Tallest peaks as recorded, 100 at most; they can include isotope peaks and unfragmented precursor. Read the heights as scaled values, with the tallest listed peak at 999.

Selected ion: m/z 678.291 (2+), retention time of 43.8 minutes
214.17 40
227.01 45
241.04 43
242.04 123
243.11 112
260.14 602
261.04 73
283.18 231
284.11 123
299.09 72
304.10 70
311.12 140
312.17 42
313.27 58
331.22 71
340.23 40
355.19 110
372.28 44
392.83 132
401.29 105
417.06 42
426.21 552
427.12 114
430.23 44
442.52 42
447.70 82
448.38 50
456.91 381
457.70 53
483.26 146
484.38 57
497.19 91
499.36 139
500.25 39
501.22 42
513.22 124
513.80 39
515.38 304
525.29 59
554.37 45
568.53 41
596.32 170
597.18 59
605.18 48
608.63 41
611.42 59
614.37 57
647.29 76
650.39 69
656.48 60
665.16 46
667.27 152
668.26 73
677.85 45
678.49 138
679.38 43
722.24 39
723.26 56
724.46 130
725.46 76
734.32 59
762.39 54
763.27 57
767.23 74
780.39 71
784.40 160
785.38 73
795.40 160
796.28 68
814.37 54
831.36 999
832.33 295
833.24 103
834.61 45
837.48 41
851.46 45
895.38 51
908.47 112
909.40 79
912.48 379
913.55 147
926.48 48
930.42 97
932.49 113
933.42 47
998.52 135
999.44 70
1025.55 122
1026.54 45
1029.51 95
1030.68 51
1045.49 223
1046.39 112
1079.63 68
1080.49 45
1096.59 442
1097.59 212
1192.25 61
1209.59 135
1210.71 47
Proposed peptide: YFDVPEGDEER 99%
Modifications: none
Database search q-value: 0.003
Specificity: one end was not made by the enzyme
Peaks accounted for: 283.18 is a2 | 304.10 is y2 | 311.12 is b2 | 426.21 is b3 | 427.12 is b3 M+1 | 456.91 is y8-H2O++ | 497.19 is a4 | 525.29 is b4 | 605.18 is y5 | 734.32 is y6 | 814.37 is y7-NH3 | 831.36 is y7 | 832.33 is y7 M+1 | 930.42 is y8 | 1045.49 is y9 | 1046.39 is y9 M+1

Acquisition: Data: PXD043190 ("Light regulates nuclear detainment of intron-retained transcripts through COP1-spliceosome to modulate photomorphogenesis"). The biological material was derived from Arabidopsis thaliana. The sample: genotype: DCS6 overexpression (YFP tag); treatment: immunoprecipitation bait DCS6 (YFP tag). Proteins were digested with trypsin. The spectra come from Orbitrap Fusion, and fragmentation was by HCD. Fragment tolerance: 0.5 m/z.